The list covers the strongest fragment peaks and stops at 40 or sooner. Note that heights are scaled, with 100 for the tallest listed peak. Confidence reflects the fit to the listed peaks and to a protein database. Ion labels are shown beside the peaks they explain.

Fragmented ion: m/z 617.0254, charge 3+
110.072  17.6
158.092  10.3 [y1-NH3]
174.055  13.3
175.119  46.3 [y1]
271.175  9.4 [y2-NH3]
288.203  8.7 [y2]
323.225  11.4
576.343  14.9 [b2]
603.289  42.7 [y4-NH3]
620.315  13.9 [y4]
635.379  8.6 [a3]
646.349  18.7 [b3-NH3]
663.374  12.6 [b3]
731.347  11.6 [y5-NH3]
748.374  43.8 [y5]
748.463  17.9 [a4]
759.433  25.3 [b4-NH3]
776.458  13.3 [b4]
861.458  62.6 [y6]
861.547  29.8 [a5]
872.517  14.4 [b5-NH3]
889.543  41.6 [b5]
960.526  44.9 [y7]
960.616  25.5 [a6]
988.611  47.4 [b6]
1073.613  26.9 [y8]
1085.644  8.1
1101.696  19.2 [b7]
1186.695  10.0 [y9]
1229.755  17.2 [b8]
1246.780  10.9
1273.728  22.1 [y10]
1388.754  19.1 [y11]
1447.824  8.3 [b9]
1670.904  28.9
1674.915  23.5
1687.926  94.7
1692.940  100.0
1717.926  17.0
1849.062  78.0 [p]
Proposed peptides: {"[TMTpro]-RDSLLVIQW[Dioxidation]NIR": 0.90}
Formula: C76[13C]7H138N22[15N]2O23 | Calculated mass: 1848.0542 Da | Intensity explained: 70% | Bond coverage: 11 of 11 | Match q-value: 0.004 | Source protein: Myosin-7 (MYH7, P12883) | Residues: 808-819 | Neutral mass: 1848.054 Da | Order taken from the database: none

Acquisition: Organism of origin: Homo sapiens. Digestion of the proteins employed trypsin. The instrument was Q Exactive HF-X. Fragments with a clear isotope pattern were recalculated as singly charged ions.